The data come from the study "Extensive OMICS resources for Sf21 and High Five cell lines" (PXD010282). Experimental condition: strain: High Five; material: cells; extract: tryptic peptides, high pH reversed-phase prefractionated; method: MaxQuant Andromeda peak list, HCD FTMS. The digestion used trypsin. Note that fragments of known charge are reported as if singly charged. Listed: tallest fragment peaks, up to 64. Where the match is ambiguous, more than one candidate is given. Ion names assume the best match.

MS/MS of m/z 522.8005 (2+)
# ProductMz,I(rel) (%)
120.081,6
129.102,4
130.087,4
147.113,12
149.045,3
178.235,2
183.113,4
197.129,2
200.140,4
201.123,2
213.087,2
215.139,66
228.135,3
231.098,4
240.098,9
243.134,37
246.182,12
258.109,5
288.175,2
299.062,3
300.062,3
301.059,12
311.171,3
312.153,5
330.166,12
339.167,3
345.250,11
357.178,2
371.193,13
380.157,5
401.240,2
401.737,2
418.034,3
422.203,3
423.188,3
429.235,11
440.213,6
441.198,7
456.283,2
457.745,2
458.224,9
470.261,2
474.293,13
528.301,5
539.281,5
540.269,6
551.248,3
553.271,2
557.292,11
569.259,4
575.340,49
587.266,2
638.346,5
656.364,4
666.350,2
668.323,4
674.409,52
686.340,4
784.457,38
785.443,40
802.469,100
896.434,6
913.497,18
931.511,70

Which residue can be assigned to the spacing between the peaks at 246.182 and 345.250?
Gap 99.068: valine (V), residue mass 99.068.

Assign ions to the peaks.
y1 147.11; y2 246.18; y3 345.25; y4 474.29; y5 575.34; y5^2 288.18; y6 674.41; y7 802.47; y7^2 401.74; y8 931.51; b2 243.13; b3 371.19; b4 470.26; y1-H2O 129.10; y1-NH3 130.09; y4-H2O 456.28; y7-H2O 784.46; y7-NH3 785.44; y8-H2O 913.50; y8-NH3^2 457.75; a2 215.14; int(VT-H2O) 183.11; int(QV-CO) 200.14; int(VT) 201.12; int(TE-H2O) 213.09; int(QV) 228.14; int(TE) 231.10; int(EQ-H2O) 240.10; int(EQ) 258.11; int(VTE-H2O) 312.15; int(VTE) 330.17; int(EQV-H2O) 339.17; int(EQV) 357.18; int(VTEV) 429.24; int(EQVT) 458.22

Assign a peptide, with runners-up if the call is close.
IEQVTEVVK, probability 99%

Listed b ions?
b2, b3 and b4.

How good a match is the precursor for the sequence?
m/z calculated: 522.8004. Resulting error: +0.2 ppm.

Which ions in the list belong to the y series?
y1, y2, y3, y4, y5, y6, y7 and y8.

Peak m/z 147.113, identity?
The identity of the m/z 147.113 peak is y1: the last residue (K), charge 1+.